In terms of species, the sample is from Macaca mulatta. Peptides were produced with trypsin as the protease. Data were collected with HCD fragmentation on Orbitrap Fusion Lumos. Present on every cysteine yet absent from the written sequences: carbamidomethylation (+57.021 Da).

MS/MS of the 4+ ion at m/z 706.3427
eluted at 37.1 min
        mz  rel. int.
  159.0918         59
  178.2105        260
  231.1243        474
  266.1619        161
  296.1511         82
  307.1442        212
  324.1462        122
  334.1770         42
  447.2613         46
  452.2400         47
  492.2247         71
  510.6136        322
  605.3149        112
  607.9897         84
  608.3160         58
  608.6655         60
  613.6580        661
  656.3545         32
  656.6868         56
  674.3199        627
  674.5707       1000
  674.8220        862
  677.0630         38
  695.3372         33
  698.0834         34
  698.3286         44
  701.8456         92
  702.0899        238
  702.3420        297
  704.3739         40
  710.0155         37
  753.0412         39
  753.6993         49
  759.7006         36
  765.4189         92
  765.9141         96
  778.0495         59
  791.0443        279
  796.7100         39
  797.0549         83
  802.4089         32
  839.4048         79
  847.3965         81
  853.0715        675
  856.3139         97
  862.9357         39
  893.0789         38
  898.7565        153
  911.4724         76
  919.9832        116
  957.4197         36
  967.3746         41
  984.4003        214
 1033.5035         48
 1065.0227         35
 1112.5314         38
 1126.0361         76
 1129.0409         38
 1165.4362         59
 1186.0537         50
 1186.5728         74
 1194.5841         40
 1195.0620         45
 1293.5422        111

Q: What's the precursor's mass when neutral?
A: The value is 2821.342 Da, the product of (m/z − 1.00728) and 4.

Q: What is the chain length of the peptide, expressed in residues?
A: Peptide length = 23 residues.

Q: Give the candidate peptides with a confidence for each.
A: KHWNECEPPDSRRPSEIVIGQCK
Probability: 0.99

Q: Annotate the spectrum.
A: 159.09 is immonium W, 266.16 is b2+, 296.15 is int. HW-CO, 307.14 is y2+, 324.15 is int. HW, 452.24 is b3+, 492.22 is y4+, 510.61 is y13+++, 605.31 is y5+, 613.66 is y16+++, 674.32 is y22++++, 674.57 is y22++++ 13C, 674.82 is y22++++ 13C2, 701.85 is prec-H2O++++, 702.09 is prec-NH3++++, 702.34 is prec-NH3++++ 13C, 704.37 is y6+, 710.02 is y18+++, 765.42 is y13++, 765.91 is y13++ 13C, 791.04 is y20+++, 839.40 is b21+++, 853.07 is y21+++, 862.94 is y15-NH3++, 898.76 is y22+++, 911.47 is y16-NH3++, 919.98 is y16++, 967.37 is b7-NH3+, 984.40 is b7+, 1129.04 is y19++, 1186.05 is y20++, 1194.58 is b20++, 1293.54 is b10+